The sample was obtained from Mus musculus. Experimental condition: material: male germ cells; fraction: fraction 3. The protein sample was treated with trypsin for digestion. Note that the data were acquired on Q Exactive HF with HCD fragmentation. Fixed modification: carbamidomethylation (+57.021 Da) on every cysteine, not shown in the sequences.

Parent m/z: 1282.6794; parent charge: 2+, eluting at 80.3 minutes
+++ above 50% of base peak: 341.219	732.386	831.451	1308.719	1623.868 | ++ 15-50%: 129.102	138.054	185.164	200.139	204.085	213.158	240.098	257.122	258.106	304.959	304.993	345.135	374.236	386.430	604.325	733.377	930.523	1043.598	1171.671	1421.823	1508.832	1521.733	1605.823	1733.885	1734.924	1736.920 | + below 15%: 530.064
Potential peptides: {"VLQQETEIDSIHQLVVGATENIK": 0.99}
Modifications: none; Molecular formula: C111H186N30O39; Measured neutral mass: 2563.344 Da; Stretches of unproven order: V1-L2, Q4-E7, G17-A18, T19-E20, N21-K23
Peak identities:
129.102,y1-H2O
185.164,a2
213.158,b2
240.098,internal QE-H2O
257.122,internal QQ
258.106,internal QE
341.219,b3
345.135,internal TEN
374.236,y3
604.325,y5
732.386,y7
831.451,y8
930.523,y9
1043.598,y10
1171.671,y11
1308.719,y12
1421.823,y13
1508.832,y14
1521.733,b13
1605.823,y15-H2O
1623.868,y15
1733.885,b15
1736.920,y16